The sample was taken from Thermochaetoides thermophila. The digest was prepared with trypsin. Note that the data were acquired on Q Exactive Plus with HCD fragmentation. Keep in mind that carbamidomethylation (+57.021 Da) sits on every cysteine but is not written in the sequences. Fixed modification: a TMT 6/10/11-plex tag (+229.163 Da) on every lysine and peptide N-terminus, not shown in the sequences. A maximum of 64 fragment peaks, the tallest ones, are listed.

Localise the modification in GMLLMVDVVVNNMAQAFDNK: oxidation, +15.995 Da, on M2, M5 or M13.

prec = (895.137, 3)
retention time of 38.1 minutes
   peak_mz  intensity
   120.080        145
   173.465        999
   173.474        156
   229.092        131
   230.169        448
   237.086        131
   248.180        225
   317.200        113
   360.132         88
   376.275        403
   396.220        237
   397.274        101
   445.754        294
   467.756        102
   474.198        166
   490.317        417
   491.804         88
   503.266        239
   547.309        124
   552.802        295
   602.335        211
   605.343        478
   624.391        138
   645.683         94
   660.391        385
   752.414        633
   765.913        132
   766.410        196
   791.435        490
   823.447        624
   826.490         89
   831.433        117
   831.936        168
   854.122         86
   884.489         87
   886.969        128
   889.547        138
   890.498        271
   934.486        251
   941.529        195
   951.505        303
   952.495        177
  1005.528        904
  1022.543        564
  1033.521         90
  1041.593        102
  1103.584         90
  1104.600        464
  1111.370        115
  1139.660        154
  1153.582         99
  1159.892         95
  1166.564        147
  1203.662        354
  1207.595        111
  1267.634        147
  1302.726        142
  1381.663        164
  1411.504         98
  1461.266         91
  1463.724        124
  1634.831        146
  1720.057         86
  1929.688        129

Assigned site M2: GM(+15.99)LLMVDVVVNNMAQAFDNK. With the modification on M2 there is a fit to b3 at 547.309 and b4 at 660.391; with it on M5 there is not. Checked against b4 at 660.391, b5 at 791.435 and b8 at 1104.600: M2 fits, no fit for M13.

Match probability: 0.99
Identified fragments:
* 120.080 = imm. F
* 229.092 = internal-NN
* 230.169 = cleaved tag
* 360.132 = internal-NNM
* 376.275 = y1
* 490.317 = y2
* 503.266 = y7-NH3^2
* 547.309 = b3
* 605.343 = y3
* 660.391 = b4
* 752.414 = y4
* 791.435 = b5
* 823.447 = y5
* 831.433 = y13-NH3^2
* 831.936 = y13-NH3^2 isotope
* 890.498 = b6
* 934.486 = y6-NH3
* 941.529 = b7-CH4SO
* 951.505 = y6
* 1005.528 = b7
* 1022.543 = y7
* 1104.600 = b8
* 1139.660 = b9-CH4SO
* 1153.582 = y8
* 1203.662 = b9
* 1267.634 = y9
* 1302.726 = b10
* 1381.663 = y10